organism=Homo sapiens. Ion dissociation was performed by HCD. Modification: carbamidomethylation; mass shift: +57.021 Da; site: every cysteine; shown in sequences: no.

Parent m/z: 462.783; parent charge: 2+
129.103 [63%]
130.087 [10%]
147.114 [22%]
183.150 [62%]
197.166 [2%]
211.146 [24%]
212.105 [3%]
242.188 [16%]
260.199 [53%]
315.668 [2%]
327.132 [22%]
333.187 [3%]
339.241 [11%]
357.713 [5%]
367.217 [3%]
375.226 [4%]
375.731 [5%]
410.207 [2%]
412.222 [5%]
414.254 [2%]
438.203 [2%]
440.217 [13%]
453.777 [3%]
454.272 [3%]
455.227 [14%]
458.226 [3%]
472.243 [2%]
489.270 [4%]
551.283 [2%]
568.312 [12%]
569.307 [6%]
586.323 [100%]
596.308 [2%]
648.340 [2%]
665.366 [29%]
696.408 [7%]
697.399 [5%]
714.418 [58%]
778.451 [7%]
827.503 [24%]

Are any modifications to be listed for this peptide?
No.

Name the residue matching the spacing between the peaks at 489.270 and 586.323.
Observed difference: 97.053. Matching residue: proline (P). Residue mass: 97.053.

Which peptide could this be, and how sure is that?
PLKPNDLK
Est. probability: 99%

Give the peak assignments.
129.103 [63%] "y1-H2O"
130.087 [10%] "y1-NH3"
147.114 [22%] "y1"
183.150 [62%] "a2"
197.166 [2%] "none"
211.146 [24%] "b2"
212.105 [3%] "internal-PN"
242.188 [16%] "y2-H2O"
260.199 [53%] "y2"
315.668 [2%] "none"
327.132 [22%] "internal-PND"
333.187 [3%] "b6(2+)"
339.241 [11%] "b3"
357.713 [5%] "y6(2+)"
367.217 [3%] "none"
375.226 [4%] "y3"
375.731 [5%] "none"
410.207 [2%] "none"
412.222 [5%] "none"
414.254 [2%] "y7(2+)"
438.203 [2%] "none"
440.217 [13%] "internal-PNDL"
453.777 [3%] "prec-H2O(2+)"
454.272 [3%] "prec-NH3(2+)"
455.227 [14%] "internal-KPND"
458.226 [3%] "none"
472.243 [2%] "y4-NH3"
489.270 [4%] "y4"
551.283 [2%] "none"
568.312 [12%] "y5-H2O"
569.307 [6%] "none"
586.323 [100%] "y5"
596.308 [2%] "none"
648.340 [2%] "b6-NH3"
665.366 [29%] "b6"
696.408 [7%] "y6-H2O"
697.399 [5%] "y6-NH3"
714.418 [58%] "y6"
778.451 [7%] "b7"
827.503 [24%] "y7"

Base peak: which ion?
The annotation at m/z 586.323 is y5, which stands for the last 5 residues (PNDLK), charge 1+.